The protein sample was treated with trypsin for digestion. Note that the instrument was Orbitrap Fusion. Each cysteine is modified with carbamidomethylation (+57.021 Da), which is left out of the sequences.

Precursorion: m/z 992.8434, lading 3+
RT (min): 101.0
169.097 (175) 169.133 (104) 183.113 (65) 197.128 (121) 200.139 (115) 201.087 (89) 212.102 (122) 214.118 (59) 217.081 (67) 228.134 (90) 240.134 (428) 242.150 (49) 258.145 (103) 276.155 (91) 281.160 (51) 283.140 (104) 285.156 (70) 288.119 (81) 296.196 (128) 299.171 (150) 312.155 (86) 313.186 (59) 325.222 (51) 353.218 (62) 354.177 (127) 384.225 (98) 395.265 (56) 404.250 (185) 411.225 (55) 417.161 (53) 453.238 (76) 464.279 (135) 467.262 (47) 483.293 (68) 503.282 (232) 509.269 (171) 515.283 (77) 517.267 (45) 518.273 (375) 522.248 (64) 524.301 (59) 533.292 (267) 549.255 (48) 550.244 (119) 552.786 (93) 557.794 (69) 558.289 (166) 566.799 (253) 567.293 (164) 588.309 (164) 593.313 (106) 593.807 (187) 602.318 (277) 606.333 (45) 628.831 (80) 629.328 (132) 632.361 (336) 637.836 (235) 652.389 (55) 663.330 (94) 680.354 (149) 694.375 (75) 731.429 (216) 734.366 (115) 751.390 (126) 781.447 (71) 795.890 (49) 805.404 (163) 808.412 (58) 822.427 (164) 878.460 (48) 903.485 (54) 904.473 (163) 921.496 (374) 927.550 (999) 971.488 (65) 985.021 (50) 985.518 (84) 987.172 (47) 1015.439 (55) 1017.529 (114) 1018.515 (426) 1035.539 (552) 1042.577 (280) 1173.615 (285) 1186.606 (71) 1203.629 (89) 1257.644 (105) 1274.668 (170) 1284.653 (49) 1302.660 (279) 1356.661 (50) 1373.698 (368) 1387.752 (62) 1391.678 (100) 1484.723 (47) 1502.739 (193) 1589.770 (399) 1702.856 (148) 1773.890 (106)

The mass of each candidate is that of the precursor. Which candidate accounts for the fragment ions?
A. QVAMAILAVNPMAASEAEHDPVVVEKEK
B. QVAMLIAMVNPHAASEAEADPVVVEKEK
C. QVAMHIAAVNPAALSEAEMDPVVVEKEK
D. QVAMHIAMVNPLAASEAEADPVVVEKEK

Select C (QVAMHIAAVNPAALSEAEMDPVVVEKEK).

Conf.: very high, 99%
Peak annotations:
| m/z | ion |
|---|---|
| 169.10 | internal PA |
| 169.13 | internal PV-CO |
| 197.13 | internal PV |
| 200.14 | a2 |
| 201.09 | internal EA |
| 212.10 | internal NP |
| 214.12 | internal VN |
| 217.08 | internal SE |
| 228.13 | b2 |
| 240.13 | internal PAA |
| 242.15 | internal AAV |
| 258.15 | y2-H2O |
| 276.16 | y2 |
| 281.16 | b3-H2O |
| 283.14 | internal NPA |
| 285.16 | internal AVN |
| 288.12 | internal SEA |
| 296.20 | internal PVV |
| 299.17 | b3 |
| 312.16 | internal DPV |
| 353.22 | internal PAAL |
| 354.18 | internal NPAA |
| 395.27 | internal PVVV |
| 404.25 | y3 |
| 411.23 | internal DPVV |
| 417.16 | internal SEAE |
| 464.28 | y8^2 |
| 509.27 | b10-H2O^2 |
| 515.28 | y4-H2O |
| 518.27 | b10^2 |
| 533.29 | y4 |
| 549.26 | b5-H2O |
| 550.24 | b5-NH3 |
| 557.79 | b11-H2O^2 |
| 558.29 | b11-NH3^2 |
| 566.80 | b11^2 |
| 593.31 | b12-H2O^2 |
| 593.81 | b12-NH3^2 |
| 602.32 | b12^2 |
| 628.83 | b13-H2O^2 |
| 629.33 | b13-NH3^2 |
| 632.36 | y5 |
| 637.84 | b13^2 |
| 663.33 | b6-NH3 |
| 680.35 | b6 |
| 694.38 | b14^2 |
| 731.43 | y6 |
| 734.37 | b7-NH3 |
| 751.39 | b7 |
| 805.40 | b8-NH3 |
| 822.43 | b8 |
| 903.49 | b9-H2O |
| 904.47 | b9-NH3 |
| 921.50 | b9 |
| 927.55 | y8 |
| 971.49 | y18^2 |
| 987.17 | parent-NH3^3 |
| 1017.53 | b10-H2O |
| 1018.52 | b10-NH3 |
| 1035.54 | b10 |
| 1042.58 | y9 |
| 1173.62 | y10 |
| 1186.61 | b12-NH3 |
| 1203.63 | b12 |
| 1257.64 | b13-NH3 |
| 1274.67 | b13 |
| 1284.65 | y11-H2O |
| 1302.66 | y11 |
| 1356.66 | y12-NH3 |
| 1373.70 | y12 |
| 1387.75 | b14 |
| 1484.72 | y13-H2O |
| 1502.74 | y13 |
| 1589.77 | y14 |
| 1702.86 | y15 |
| 1773.89 | y16 |